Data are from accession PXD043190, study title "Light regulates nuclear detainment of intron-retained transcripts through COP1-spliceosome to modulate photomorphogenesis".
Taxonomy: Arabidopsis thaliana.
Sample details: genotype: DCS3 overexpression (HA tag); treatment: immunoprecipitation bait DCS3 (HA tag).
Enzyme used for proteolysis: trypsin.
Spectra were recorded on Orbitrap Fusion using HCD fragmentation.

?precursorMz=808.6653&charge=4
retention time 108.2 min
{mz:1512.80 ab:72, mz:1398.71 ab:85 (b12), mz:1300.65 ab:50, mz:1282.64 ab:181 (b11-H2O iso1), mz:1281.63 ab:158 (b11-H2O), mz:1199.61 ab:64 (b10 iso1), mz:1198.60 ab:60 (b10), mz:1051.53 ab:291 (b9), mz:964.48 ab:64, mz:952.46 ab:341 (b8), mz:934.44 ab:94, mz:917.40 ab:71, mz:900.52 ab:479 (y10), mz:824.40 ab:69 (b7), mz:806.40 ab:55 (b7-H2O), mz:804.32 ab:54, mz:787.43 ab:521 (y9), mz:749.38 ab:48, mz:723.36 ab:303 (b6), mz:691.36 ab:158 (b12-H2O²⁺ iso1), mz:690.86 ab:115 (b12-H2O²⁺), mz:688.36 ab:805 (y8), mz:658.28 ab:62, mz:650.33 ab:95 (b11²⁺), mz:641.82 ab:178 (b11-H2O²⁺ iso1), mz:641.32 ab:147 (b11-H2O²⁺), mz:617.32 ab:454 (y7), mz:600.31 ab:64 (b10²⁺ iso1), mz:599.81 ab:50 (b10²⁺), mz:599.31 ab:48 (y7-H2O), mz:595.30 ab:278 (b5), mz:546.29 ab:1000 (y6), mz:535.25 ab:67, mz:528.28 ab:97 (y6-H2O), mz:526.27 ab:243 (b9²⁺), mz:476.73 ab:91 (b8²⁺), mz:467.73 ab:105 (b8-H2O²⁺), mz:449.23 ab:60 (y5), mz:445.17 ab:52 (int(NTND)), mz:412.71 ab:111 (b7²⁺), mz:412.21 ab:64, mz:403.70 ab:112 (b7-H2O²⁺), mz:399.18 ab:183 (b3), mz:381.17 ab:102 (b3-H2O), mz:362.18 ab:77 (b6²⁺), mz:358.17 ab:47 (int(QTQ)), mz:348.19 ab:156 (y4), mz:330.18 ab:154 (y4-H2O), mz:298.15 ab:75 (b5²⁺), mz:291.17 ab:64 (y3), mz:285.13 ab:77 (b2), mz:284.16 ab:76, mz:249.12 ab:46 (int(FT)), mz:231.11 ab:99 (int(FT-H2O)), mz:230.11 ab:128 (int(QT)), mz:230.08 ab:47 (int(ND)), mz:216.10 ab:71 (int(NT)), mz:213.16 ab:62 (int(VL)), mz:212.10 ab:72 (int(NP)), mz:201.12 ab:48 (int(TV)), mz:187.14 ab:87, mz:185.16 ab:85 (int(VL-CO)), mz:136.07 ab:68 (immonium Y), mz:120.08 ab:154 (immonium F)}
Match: HFNPVQTQVFTVLYNTNDNVLVAAPTGSGK, very strong
Molecular formula: C145H223N39O45 | Monoisotopic mass: 3230.6360 Da | Share of listed intensity explained: 91% | Cleavages seen: 18 of 29 | Observed mass: 3230.632 Da | Stretches of unproven order: H1-F2, P4-V5, L13-V20, S28-K30